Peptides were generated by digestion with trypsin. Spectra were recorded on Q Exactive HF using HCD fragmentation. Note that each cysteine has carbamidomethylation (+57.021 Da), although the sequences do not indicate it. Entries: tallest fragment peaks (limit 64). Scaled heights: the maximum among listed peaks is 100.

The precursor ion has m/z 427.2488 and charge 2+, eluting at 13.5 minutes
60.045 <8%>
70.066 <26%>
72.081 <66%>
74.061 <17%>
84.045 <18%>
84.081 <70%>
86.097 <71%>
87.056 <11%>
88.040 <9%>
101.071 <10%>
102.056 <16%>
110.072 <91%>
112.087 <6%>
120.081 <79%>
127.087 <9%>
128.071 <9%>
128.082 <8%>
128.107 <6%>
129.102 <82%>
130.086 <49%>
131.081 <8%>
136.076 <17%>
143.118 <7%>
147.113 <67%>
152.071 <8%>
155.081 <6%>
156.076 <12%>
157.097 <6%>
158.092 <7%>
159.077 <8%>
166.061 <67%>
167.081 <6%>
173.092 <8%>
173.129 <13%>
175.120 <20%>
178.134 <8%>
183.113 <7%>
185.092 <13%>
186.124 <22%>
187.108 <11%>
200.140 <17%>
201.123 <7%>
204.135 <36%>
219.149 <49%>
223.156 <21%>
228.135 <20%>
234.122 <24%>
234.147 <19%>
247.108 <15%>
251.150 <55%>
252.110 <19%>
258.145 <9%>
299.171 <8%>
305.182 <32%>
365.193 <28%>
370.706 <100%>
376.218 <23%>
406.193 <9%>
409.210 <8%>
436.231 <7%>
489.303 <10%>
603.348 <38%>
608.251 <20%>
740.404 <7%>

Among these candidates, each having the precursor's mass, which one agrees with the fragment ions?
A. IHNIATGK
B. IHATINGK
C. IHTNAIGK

The answer is A.

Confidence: 99%
Identified fragments: 370.706 = y7²⁺ | 110.072 = imm. H | 129.102 = y1-H2O | 86.097 = imm. L/I | 84.081 = imm. K-NH3 | 147.113 = y1 | 251.150 = b2 | 130.086 = y1-NH3 | 603.348 = y6 | 204.135 = y2 | 305.182 = y3 | 365.193 = b3 | 376.218 = y4 | 186.124 = y2-H2O | 223.156 = a2 | 228.135 = int NI | 252.110 = int HN | 74.061 = imm. T | 200.140 = int NI-CO | 87.056 = imm. N | 187.108 = y2-NH3 | 489.303 = y5 | 159.077 = int TG | 299.171 = int NIA | 173.092 = int AT | 131.081 = int TG-CO | 436.231 = int HNIA | 740.404 = y7 | 155.081 = int AT-H2O